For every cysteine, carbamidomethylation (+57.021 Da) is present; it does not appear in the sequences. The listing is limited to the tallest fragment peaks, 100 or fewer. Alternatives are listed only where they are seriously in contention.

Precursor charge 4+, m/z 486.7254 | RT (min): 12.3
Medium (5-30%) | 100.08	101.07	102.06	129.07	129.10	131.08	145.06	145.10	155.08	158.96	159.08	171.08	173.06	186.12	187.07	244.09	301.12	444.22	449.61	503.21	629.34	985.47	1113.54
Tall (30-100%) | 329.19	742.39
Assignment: no reliable match

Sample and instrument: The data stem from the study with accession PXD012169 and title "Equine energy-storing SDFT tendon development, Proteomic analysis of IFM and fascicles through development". The sample was obtained from Equus caballus. The sample: material: superficial digital flexor tendon interfascicular matrix; time: 0-1 month. Proteolysis: trypsin. The spectra were recorded on Q Exactive. Fragments were measured at unit resolution, so match them within 0.5 m/z.